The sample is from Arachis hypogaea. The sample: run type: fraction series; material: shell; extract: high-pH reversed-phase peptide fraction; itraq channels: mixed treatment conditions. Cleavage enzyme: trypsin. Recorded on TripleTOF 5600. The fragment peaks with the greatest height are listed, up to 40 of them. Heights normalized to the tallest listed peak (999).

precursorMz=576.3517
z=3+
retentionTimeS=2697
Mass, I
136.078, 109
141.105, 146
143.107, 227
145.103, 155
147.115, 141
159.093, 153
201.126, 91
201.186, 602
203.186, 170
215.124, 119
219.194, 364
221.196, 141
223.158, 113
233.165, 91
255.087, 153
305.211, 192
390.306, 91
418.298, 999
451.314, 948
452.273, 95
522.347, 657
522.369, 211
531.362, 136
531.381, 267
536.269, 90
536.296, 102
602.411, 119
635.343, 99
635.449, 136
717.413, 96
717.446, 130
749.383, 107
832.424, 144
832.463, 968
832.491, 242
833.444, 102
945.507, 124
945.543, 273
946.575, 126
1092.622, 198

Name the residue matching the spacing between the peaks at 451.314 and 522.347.
Gap: 71.033 | Match: alanine (A) | Residue mass: 71.037

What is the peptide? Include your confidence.
(itraq8)-LLADDLFLAK(itraq8) 0.99

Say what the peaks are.
m/z 305.211: cleaved tag
m/z 390.306: a1+
m/z 418.298: b1+
m/z 451.314: y1+
m/z 522.347: y2+
m/z 531.381: b2+
m/z 602.411: b3+
m/z 635.449: y3+
m/z 717.446: b4+
m/z 832.463: b5+
m/z 945.543: b6+
m/z 1092.622: b7+

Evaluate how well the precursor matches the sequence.
The error is -9.1 ppm relative to the theoretical m/z of 576.3570.

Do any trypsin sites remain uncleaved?
The peptide contains none.